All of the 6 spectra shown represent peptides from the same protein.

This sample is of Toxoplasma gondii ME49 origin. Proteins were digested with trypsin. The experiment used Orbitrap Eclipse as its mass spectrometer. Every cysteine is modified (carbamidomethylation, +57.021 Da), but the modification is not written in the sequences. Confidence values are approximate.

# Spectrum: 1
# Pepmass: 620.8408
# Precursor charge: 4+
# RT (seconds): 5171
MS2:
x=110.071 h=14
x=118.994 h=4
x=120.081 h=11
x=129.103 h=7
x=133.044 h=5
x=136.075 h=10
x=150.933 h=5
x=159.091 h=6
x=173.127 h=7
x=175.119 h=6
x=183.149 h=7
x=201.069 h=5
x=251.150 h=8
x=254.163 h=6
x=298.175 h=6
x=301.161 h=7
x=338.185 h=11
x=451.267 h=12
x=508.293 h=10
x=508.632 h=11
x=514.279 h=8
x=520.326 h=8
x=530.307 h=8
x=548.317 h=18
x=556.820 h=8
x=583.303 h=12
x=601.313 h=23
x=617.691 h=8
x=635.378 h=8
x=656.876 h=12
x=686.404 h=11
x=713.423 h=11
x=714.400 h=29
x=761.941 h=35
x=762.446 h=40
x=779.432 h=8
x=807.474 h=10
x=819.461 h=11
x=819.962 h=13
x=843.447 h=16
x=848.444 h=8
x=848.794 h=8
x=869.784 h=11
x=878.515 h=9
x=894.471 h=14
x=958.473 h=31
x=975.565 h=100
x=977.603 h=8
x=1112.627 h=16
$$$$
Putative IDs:
1) RPM[Oxidation]LSLEDPLSLHPATAALIYR: 99%
Peak assignments: 110.071 [immonium H]; 136.075 [immonium Y]; 175.119 [y1]; 251.150 [internal LH]; 254.163 [b2]; 298.175 [internal PLS]; 301.161 [b5^2]; 338.185 [y2]; 451.267 [y3]; 508.293 [y14^3]; 508.632 [y14^3+i]; 514.279 [b4]; 556.820 [y10^2]; 583.303 [b5-H2O]; 601.313 [b5]; 635.378 [y5]; 656.876 [y12^2]; 686.404 [a6]; 713.423 [y13^2]; 714.400 [b6]; 761.941 [y14^2]; 762.446 [y14^2+i]; 807.474 [y7]; 819.461 [y15^2]; 819.962 [y15^2+i]; 843.447 [b7]; 878.515 [y8]; 894.471 [b8-CH4SO]; 958.473 [b8]; 975.565 [y9]; 1112.627 [y10]

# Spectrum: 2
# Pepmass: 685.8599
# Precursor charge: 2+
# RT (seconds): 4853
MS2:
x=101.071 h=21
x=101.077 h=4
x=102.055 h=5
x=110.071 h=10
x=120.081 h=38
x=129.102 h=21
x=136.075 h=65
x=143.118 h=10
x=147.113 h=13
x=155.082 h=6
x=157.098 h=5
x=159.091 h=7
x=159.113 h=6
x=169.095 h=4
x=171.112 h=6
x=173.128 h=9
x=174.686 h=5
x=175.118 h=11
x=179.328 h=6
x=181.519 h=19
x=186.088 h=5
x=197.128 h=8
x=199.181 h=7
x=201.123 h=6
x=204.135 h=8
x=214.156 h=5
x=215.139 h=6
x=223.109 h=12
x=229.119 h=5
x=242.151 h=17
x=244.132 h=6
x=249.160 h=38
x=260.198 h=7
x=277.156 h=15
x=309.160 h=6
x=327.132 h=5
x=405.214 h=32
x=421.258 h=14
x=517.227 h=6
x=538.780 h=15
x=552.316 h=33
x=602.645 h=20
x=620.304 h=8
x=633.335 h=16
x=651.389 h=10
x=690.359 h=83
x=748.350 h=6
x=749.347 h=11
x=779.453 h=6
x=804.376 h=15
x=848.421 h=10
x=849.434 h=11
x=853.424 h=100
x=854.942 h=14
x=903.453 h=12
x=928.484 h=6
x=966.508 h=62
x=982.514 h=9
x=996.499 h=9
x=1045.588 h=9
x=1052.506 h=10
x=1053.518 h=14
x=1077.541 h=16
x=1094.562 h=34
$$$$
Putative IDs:
1) YLQLYGPDFVR: 99%
Peak assignments: 101.071 [immonium Q]; 120.081 [immonium F]; 136.075 [immonium Y]; 155.082 [internal GP]; 175.118 [y1]; 214.156 [internal LQ-CO]; 242.151 [internal LQ]; 249.160 [a2]; 277.156 [b2]; 405.214 [b3]; 421.258 [y3]; 538.780 [y9-H2O^2]; 633.335 [y5]; 690.359 [y6]; 853.424 [y7]; 966.508 [y8]; 1077.541 [y9-NH3]; 1094.562 [y9]

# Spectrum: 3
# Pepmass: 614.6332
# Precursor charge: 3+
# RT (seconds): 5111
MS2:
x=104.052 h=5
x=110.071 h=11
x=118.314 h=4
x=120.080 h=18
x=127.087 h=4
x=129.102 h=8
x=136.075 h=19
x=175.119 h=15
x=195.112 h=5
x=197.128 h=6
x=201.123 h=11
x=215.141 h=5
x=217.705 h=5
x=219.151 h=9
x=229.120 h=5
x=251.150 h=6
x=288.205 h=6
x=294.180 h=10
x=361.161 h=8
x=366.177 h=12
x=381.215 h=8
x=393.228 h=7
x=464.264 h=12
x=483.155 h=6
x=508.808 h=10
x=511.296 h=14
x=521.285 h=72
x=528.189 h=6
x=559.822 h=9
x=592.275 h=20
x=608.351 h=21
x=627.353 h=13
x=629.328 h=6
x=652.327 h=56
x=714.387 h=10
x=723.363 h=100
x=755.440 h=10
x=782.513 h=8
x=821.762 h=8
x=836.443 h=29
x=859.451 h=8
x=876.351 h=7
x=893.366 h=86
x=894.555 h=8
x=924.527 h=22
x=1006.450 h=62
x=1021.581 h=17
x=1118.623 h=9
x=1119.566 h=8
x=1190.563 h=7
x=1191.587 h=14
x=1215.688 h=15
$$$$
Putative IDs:
1) HIDPEEGDLLAMGAAFR: 99%
Peak assignments: 104.052 [immonium M]; 110.071 [immonium H]; 120.080 [immonium F]; 175.119 [y1]; 201.123 [internal ID-CO]; 229.120 [internal ID]; 251.150 [b2]; 361.161 [b6^2]; 366.177 [b3]; 393.228 [y3]; 464.264 [y4]; 521.285 [y5]; 592.275 [b5]; 652.327 [y6]; 723.363 [y7]; 836.443 [y8]; 893.366 [b8]; 1006.450 [b9]; 1190.563 [b11]

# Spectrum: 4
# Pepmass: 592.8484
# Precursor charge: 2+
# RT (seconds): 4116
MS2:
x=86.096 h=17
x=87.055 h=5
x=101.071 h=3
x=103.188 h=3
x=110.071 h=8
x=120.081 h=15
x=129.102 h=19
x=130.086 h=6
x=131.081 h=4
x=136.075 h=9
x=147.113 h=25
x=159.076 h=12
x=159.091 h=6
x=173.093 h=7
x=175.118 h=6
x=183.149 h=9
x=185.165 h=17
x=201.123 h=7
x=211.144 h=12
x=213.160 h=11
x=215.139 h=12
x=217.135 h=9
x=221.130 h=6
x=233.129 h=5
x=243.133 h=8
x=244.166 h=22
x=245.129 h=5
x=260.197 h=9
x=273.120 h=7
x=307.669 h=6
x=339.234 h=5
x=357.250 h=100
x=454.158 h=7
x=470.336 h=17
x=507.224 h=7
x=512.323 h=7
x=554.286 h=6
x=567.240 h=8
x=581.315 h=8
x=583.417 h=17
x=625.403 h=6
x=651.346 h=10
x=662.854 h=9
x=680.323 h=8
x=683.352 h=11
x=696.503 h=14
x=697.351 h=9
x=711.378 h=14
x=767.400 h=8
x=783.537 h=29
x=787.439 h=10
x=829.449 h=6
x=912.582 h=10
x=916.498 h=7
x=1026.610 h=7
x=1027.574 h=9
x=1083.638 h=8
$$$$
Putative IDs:
1) TGNESILIPLK: 99%
Peak assignments: 86.096 [immonium L/I]; 87.055 [immonium N]; 129.102 [y1-H2O]; 130.086 [y1-NH3]; 131.081 [a2]; 147.113 [y1]; 159.076 [b2]; 183.149 [internal IP-CO]; 201.123 [internal SI]; 211.144 [internal IP]; 260.197 [y2]; 273.120 [b3]; 357.250 [y3]; 470.336 [y4]; 583.417 [y5]; 696.503 [y6]; 697.351 [b7-H2O]; 783.537 [y7]; 912.582 [y8]; 1026.610 [y9]; 1083.638 [y10]

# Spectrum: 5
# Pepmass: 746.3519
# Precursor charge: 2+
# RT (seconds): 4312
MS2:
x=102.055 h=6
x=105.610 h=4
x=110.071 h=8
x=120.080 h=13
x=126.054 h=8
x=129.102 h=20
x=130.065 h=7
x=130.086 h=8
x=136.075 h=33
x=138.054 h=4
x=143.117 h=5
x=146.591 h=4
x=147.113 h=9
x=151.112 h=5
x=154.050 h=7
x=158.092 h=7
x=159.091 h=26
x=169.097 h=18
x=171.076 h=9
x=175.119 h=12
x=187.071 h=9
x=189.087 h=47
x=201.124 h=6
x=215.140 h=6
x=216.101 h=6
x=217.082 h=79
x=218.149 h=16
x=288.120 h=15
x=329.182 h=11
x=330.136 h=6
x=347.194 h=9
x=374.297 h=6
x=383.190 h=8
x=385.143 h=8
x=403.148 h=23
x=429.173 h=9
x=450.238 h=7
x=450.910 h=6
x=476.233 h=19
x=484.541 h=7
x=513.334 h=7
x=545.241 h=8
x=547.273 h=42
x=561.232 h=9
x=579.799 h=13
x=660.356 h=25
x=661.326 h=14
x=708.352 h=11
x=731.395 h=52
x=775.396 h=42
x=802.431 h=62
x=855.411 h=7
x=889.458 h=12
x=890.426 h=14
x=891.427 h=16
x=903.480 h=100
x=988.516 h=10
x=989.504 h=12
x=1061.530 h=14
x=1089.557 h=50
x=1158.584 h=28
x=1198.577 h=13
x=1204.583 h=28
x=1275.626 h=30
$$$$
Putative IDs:
1) SEADWTAAIAEEAK: 99%
Peak assignments: 102.055 [immonium E]; 129.102 [y1-H2O]; 130.086 [y1-NH3]; 147.113 [y1]; 159.091 [immonium W]; 187.071 [internal AD]; 189.087 [a2]; 201.124 [y2-NH3]; 217.082 [b2]; 218.149 [y2]; 288.120 [b3]; 329.182 [y3-H2O]; 347.194 [y3]; 403.148 [b4]; 476.233 [y4]; 547.273 [y5]; 660.356 [y6]; 731.395 [y7]; 802.431 [y8]; 903.480 [y9]; 1089.557 [y10]; 1204.583 [y11]; 1275.626 [y12]

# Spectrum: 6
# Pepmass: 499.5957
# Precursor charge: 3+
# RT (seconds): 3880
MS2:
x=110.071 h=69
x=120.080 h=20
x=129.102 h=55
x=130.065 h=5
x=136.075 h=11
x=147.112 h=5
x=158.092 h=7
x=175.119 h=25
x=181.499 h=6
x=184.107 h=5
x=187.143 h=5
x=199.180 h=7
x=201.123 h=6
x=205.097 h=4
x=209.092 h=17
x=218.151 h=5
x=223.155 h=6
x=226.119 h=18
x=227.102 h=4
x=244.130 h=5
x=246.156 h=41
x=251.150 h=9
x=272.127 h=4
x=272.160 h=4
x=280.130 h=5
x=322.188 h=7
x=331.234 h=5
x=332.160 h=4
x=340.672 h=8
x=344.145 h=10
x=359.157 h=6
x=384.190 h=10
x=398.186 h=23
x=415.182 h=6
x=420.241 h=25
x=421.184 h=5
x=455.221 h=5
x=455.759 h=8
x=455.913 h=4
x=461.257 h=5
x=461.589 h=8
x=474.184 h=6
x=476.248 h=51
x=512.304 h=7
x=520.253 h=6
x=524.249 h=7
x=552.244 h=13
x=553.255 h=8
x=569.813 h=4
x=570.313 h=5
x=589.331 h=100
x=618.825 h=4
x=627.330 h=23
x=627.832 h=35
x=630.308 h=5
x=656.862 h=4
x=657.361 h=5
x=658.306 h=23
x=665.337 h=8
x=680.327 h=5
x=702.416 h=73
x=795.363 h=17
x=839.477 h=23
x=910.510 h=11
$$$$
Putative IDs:
1) DKDDLAHLLTEAR: 98%
Peak assignments: 110.071 [immonium H]; 158.092 [y1-NH3]; 175.119 [y1]; 223.155 [internal HL-CO]; 226.119 [b2-H2O]; 227.102 [b2-NH3]; 244.130 [b2]; 246.156 [y2]; 251.150 [internal HL]; 322.188 [internal LAH]; 344.145 [internal DDL]; 359.157 [b3]; 398.186 [b7^2]; 415.182 [internal DDLA]; 420.241 [y7^2]; 455.759 [y8^2]; 461.257 [y12^3]; 474.184 [b4]; 476.248 [y4]; 512.304 [y9^2]; 569.813 [y10^2]; 570.313 [y10^2+i]; 589.331 [y5]; 627.330 [y11^2]; 627.832 [y11^2+i]; 630.308 [a6]; 658.306 [b6]; 702.416 [y6]; 795.363 [b7]; 839.477 [y7]; 910.510 [y8]

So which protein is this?
Myosin G (TGME49_314780, A0A125YV37).